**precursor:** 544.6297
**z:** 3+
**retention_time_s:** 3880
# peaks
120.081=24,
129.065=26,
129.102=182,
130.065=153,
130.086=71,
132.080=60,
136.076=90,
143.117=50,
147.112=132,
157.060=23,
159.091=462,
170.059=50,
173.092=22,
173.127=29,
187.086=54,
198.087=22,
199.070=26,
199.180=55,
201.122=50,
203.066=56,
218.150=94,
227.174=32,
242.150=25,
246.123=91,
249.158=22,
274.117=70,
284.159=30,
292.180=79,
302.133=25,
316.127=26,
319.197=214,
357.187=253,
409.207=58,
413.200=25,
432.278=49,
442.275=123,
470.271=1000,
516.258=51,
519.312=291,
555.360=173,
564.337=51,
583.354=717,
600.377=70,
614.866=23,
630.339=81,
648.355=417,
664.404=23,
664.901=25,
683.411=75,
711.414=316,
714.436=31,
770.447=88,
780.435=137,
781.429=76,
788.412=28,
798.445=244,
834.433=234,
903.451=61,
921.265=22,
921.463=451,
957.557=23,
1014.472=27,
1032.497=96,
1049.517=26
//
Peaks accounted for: 147.112 (y1) | 218.150 (y2) | 319.197 (y3) | 432.278 (y4) | 519.312 (y5) | 648.355 (y6) | 834.433 (y7) | 921.463 (y8) | 1049.517 (y9) | 357.187 (b3) | 470.271 (b4) | 583.354 (b5) | 292.180 (b5^2+) | 711.414 (b6) | 798.445 (b7) | 129.102 (y1-H2O) | 130.086 (y1-NH3) | 201.122 (y2-NH3) | 630.339 (y6-H2O) | 409.207 (y7-NH3^2+) | 903.451 (y8-H2O) | 1032.497 (y9-NH3) | 516.258 (y9-H2O^2+) | 780.435 (b7-H2O) | 442.275 (a4) | 555.360 (a5) | 770.447 (a7) | 173.092 (int TA) | 199.180 (int IL-CO) | 227.174 (int IL) | 242.150 (int LQ) | 246.123 (int SW-CO) | 274.117 (int SW) | 316.127 (int WE) | 159.091 (imm. W)
Putative peptide: RAEILQSWESLTAK - almost certain
Modifications: none
Chemical formula: C72H118N20O23
Error: -0.4 ppm
Intensity explained: 84%
Backbone bonds with an ion: 11 of 13
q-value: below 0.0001
Order not fixed by the main ion series: R1-E3

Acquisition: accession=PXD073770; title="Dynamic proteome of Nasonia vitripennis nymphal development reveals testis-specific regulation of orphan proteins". This one is from Nasonia vitripennis. Digestion enzyme: trypsin. Recorded on Q Exactive HF.